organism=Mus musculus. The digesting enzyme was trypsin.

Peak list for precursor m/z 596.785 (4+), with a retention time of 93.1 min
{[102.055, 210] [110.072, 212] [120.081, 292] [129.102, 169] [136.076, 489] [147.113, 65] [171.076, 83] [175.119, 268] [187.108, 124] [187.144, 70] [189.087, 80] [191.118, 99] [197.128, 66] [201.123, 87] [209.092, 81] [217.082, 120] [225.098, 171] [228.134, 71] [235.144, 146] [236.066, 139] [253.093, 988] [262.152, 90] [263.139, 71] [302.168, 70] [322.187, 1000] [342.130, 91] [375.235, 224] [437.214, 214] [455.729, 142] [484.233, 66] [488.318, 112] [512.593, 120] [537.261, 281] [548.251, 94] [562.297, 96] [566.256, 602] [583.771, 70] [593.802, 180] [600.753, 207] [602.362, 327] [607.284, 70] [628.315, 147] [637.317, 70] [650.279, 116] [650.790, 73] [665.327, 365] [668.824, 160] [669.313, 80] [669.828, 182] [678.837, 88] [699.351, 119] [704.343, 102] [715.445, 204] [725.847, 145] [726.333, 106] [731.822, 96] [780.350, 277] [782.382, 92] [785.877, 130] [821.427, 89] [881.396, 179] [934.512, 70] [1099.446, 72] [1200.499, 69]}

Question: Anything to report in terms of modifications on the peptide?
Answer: Negative.

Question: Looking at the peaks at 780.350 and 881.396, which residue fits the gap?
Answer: The step is 101.046; threonine (T) has residue mass 101.048 and matches it.

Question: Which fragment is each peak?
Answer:
- y1, 175.119
- y2, 322.187
- y3, 437.214
- y4, 566.256
- y5, 665.327
- y6, 780.350
- y7, 881.396
- b2, 253.093
- b5, 562.297
- b6, 699.351
- b8(2+), 455.729
- b9(2+), 537.261
- b10(2+), 593.802
- b11(2+), 637.317
- y4-H2O, 548.251
- b11-H2O(2+), 628.315
- b12-H2O(2+), 678.837
- a2, 225.098
- int(ST-H2O), 171.076
- int(ST), 189.087
- int(PV), 197.128
- int(LS), 201.123
- int(TD), 217.082
- immonium E, 102.055
- immonium H, 110.072
- immonium F, 120.081
- immonium Y, 136.076

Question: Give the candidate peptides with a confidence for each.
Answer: DHPVIHPNYLSTETDVEDFR (99%)